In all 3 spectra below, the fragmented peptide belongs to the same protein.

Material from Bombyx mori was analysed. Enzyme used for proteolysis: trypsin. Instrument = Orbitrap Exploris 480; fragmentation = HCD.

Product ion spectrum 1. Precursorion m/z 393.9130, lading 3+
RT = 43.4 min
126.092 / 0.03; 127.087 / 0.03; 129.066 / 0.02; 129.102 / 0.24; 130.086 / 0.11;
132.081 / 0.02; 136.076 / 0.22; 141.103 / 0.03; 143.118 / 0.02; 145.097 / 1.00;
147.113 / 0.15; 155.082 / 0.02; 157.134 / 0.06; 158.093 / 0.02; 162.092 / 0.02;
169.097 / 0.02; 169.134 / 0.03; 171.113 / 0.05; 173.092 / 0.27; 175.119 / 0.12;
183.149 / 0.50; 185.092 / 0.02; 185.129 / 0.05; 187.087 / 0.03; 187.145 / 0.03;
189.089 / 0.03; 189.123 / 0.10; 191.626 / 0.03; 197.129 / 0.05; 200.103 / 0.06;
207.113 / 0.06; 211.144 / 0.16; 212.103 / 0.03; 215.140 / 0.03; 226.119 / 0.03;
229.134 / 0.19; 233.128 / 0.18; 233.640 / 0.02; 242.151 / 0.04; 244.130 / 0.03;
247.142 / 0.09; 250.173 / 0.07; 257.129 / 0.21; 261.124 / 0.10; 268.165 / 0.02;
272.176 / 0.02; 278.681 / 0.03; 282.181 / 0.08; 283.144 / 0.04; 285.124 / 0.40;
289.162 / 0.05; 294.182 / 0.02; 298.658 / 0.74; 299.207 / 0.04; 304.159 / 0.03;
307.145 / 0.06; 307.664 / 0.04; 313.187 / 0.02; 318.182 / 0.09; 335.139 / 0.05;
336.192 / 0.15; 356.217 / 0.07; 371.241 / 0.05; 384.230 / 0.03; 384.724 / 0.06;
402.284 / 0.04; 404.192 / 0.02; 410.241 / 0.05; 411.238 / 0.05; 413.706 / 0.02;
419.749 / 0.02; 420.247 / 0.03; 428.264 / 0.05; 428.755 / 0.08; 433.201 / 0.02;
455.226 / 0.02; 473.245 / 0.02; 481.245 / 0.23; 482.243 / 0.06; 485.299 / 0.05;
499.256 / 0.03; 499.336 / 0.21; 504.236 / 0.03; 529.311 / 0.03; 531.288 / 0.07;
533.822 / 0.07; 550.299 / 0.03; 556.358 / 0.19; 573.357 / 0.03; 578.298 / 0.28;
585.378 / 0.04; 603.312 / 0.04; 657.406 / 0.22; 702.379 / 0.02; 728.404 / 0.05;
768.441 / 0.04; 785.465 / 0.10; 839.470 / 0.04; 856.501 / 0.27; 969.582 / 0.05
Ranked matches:
#1 IPIAQTGPVRK [99%]
Annotation: y(1) at 147.113 | y(3) at 402.284 | y(4) at 499.336 | y(4)^2 at 250.173 | y(5) at 556.358 | y(5)^2 at 278.681 | y(6) at 657.406 | y(7) at 785.465 | y(8) at 856.501 | y(8)^2 at 428.755 | y(9) at 969.582 | y(9)^2 at 485.299 | y(10)^2 at 533.822 | y(10)^3 at 356.217 | b(2) at 211.144 | y(1)-H2O at 129.102 | y(1)-NH3 at 130.086 | y(7)-NH3 at 768.441 | y(7)-H2O^2 at 384.230 | y(7)-NH3^2 at 384.724 | y(8)-NH3 at 839.470 | y(8)-H2O^2 at 419.749 | a(2) at 183.149 | internal PIA at 282.181 | internal IAQ at 313.187 | internal PIAQ at 410.241

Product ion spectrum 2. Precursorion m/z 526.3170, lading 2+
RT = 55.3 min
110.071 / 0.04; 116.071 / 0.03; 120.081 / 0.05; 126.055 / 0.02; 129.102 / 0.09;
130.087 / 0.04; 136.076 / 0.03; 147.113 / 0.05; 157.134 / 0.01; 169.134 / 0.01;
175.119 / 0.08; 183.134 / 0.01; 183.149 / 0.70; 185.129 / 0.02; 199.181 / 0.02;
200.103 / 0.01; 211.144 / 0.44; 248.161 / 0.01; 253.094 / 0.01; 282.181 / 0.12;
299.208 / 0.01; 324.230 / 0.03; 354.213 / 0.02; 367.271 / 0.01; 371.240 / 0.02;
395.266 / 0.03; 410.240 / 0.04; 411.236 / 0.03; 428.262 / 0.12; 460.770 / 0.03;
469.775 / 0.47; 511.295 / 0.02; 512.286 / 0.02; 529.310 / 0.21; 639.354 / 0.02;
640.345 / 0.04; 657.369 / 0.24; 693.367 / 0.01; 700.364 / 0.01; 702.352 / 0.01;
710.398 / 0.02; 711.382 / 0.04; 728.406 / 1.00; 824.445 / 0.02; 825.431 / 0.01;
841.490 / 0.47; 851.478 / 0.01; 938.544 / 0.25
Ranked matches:
#1 IPIAQTGPVR [99%]
Annotation: y(1) at 175.119 | y(3) at 371.240 | y(4) at 428.262 | y(5) at 529.310 | y(6) at 657.369 | y(7) at 728.406 | y(8) at 841.490 | y(9) at 938.544 | y(9)^2 at 469.775 | b(2) at 211.144 | b(3) at 324.230 | b(4) at 395.266 | y(3)-NH3 at 354.213 | y(4)-NH3 at 411.236 | y(5)-H2O at 511.295 | y(5)-NH3 at 512.286 | y(6)-H2O at 639.354 | y(6)-NH3 at 640.345 | y(7)-H2O at 710.398 | y(7)-NH3 at 711.382 | y(9)-H2O^2 at 460.770 | a(2) at 183.149 | a(4) at 367.271 | internal IA-CO at 157.134 | internal IA at 185.129 | internal AQ at 200.103 | internal PIA at 282.181 | internal PIAQ at 410.240

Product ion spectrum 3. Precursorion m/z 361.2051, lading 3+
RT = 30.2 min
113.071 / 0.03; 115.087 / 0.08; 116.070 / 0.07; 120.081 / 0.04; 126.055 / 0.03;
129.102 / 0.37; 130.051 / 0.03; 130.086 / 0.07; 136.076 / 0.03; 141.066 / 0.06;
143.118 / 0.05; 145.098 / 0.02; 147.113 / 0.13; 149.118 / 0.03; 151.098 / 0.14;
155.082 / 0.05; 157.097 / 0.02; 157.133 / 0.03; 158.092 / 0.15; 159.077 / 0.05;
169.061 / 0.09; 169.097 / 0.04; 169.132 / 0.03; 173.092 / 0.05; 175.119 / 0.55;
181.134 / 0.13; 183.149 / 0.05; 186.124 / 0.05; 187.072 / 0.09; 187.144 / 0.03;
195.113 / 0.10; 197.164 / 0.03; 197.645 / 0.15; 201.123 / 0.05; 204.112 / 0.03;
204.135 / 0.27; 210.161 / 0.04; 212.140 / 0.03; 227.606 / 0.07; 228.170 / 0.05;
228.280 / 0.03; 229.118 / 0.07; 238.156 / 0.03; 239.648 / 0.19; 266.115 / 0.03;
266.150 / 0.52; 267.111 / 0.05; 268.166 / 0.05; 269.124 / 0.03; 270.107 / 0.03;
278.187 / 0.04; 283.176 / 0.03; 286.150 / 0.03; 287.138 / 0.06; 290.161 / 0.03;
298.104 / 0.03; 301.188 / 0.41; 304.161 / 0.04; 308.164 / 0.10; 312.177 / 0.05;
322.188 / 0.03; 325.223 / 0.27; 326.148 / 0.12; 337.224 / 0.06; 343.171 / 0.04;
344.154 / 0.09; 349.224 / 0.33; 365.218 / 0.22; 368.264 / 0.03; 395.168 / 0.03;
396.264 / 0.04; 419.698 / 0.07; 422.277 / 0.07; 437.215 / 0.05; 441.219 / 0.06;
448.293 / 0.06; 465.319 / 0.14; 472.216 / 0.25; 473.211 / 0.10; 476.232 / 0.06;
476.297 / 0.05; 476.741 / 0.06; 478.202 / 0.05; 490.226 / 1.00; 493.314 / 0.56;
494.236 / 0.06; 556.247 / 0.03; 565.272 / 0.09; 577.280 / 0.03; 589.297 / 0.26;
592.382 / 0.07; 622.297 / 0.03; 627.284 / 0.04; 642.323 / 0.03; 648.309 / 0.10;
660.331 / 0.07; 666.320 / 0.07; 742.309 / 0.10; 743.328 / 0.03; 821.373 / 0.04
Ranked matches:
#1 KVPPAVEGER [99%]
Annotation: y(1) at 175.119 | y(2) at 304.161 | y(4) at 490.226 | y(5) at 589.297 | y(6) at 660.331 | b(2) at 228.170 | b(3) at 325.223 | b(4) at 422.277 | b(5) at 493.314 | b(6) at 592.382 | y(1)-NH3 at 158.092 | y(2)-H2O at 286.150 | y(2)-NH3 at 287.138 | y(3)-H2O at 343.171 | y(3)-NH3 at 344.154 | y(4)-H2O at 472.216 | y(6)-H2O at 642.323 | b(2)-H2O at 210.161 | b(5)-H2O^2 at 238.156 | a(5) at 465.319 | internal PPA at 266.150 | internal PAV at 268.166 | internal VPPA at 365.218
Looks chimeric with: AVHEGATIPGK (3+, m/z 360.53): y(1) at 147.113 | y(2) at 204.135 | y(3) at 301.188 | b(4) at 437.215 | b(5) at 494.236 | b(6) at 565.272 | b(7) at 666.320

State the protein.
Heat shock protein hsp 19.9 (Hsp19.9, Q5R1P7).

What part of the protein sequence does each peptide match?
KVPPAVEGER (145-154), IPIAQTGPVR (156-165), IPIAQTGPVRK (156-166).

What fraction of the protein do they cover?
The peptides include 21 of the 177 residues of the protein (12%).